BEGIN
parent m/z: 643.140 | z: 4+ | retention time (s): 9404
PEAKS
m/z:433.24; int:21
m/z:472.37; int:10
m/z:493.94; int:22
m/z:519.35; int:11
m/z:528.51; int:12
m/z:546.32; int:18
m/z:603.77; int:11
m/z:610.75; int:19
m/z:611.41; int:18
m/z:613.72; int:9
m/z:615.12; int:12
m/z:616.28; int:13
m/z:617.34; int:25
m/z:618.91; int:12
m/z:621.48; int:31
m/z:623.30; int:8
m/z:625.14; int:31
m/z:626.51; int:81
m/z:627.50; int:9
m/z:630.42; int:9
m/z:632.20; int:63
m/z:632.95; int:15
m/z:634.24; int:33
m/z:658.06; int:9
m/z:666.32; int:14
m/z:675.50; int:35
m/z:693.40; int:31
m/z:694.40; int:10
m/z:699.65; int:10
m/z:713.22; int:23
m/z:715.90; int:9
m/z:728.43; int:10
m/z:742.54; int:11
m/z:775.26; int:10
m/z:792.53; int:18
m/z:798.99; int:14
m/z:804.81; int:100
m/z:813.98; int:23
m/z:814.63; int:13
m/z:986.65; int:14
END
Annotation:
y2	433.24
b6++	472.37
y7++	493.94
y3	546.32
b9++	613.72
b13+++	626.51
b14+++ or y4-H2O	675.50
y4	693.40
y4 isotope	694.40
y9++	715.90
y5 or b10++	792.53
y11++	813.98
y7 or y14++	986.65
Proposed peptide: [+229.1629]-DRPFPTPVSK[+229.1629]PPVFLGK[+229.1629]
Posterior probability: 99%
Competing matches: none
Calculated mass: 2568.5401 Da
Matched intensity: 35%
Bond coverage: 7 of 16
Protein: Dihydrolipoamide acetyltransferase component of pyruvate dehydrogenase complex (Dbt, F7EMY8)
Neutral mass: 2568.531 Da
Order not shown by the fragments: D1-T6, P7-V8, P11-V13, G16-K17

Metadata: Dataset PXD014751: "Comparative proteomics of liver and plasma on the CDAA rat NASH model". organism=Rattus norvegicus. Conditions of this sample: strain: Han Wistar (RjHan:WI); time: 12 weeks on diet; diet: CDAA and CSAA animals mixed in one TMT plex. Enzyme: trypsin. Measured on Orbitrap Fusion Lumos (CID). Fragments were measured at unit resolution, so match them within 0.5 m/z.